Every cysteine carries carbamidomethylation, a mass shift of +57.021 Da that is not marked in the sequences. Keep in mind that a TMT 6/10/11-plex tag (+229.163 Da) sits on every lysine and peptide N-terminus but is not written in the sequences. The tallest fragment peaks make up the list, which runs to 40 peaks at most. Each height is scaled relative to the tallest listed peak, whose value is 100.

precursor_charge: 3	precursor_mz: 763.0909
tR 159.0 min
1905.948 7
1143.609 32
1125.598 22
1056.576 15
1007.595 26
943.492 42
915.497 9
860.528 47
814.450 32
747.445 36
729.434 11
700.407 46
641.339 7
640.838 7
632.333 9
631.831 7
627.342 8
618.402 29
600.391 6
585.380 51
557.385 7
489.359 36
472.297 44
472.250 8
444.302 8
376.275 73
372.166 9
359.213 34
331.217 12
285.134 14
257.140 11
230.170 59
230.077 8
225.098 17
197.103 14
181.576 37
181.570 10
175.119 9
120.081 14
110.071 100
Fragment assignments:
mz,ion
110.071,imm. H
376.275,y1
230.170,intact tag
585.380,b3
860.528,y5
700.407,b4
472.297,b2
943.492,b6
489.359,y2
747.445,y4
359.213,b1
814.450,b5
1143.609,b8
618.402,y3
1007.595,y6
1125.598,b8-H2O
225.098,int. SH
1056.576,b7
285.134,int. HF
197.103,int. SH-CO
120.081,imm. F
331.217,a1
257.140,int. HF-CO
729.434,y4-H2O
372.166,int. SHF
915.497,a6
632.333,b9-H2O++ iso1
444.302,a2
230.077,int. N(deam)N
641.339,b9++ iso1
557.385,a3
640.838,b9++
631.831,b9-H2O++
600.391,y3-H2O
Call: ELIN(deam)NELSHFLEEIK - confident
Intensity explained: 92%
Backbone bonds with an ion: 14 of 14
Observed mass: 2286.251 Da
Order not shown by the fragments: none

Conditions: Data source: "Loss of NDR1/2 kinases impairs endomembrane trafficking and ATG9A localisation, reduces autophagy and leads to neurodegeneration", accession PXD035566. The sample comes from Mus musculus. Sample conditions: strain: C57BL/6J background; material: hippocampus; time: postnatal day 20; extract: total proteome (phospho-enrichment flow-through), high-pH reversed-phase fraction; tmt mix: 5 control and 5 Ndr1/2 double knockout hippocampi; fraction: high-pH fraction 4. Digest: trypsin. The fragmentation method was HCD, and the measurements were made on Orbitrap Eclipse.